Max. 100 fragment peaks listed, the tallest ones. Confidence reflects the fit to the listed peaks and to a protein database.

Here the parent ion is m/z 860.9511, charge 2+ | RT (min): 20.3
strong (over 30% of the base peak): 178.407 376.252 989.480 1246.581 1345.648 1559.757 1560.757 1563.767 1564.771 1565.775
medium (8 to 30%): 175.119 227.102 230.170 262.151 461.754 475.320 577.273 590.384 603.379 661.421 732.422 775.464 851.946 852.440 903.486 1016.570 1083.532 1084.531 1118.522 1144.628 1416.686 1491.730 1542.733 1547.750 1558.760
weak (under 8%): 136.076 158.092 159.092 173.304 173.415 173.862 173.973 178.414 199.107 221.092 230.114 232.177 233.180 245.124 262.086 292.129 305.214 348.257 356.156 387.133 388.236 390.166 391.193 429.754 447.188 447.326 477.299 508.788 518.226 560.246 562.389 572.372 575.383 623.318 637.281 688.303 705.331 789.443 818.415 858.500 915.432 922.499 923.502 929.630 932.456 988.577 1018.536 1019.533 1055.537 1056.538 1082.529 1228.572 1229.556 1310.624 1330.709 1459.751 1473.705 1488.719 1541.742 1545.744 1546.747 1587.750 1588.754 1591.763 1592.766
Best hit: (+304.21)-AVQEGNIQWESR (prob. 99%)
Modifications: a TMTpro tag on the N-terminus; Formula: C68[13C]7H118N20[15N]2O24; Theoretical neutral mass: 1719.8865 Da; Share of listed intensity explained: 34%; Backbone bonds with an ion: 11 of 11; Species: Homo sapiens; Stretches of unproven order: none
Assigned peaks: y1-NH3 at 158.09; W immonium at 159.09; y1 at 175.12; y2-NH3 at 245.12; y2 at 262.15; cleaved tag at 305.21; a1 at 348.26; b1 at 376.25; y3 at 391.19; a2 at 447.33; b2 at 475.32; y4-NH3 at 560.25; a3 at 575.38; y4 at 577.27; b3 at 603.38; y5-NH3 at 688.30; y5 at 705.33; b4 at 732.42; b5 at 789.44; y6 at 818.42; p-H2O++ at 851.95; p-NH3++ at 852.44; b6 at 903.49; y7-NH3 at 915.43; y7 at 932.46; a7 at 988.58; y8 at 989.48; b7 at 1016.57; y9 at 1118.52; b8 at 1144.63; y10-H2O at 1228.57; y10-NH3 at 1229.56; y10 at 1246.58; b9 at 1330.71; y11 at 1345.65; b10 at 1459.75

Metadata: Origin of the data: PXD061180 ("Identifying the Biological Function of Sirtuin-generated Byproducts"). Sample source (organism): Homo sapiens. Digested with trypsin. Run on Orbitrap Fusion Lumos, fragmented with HCD.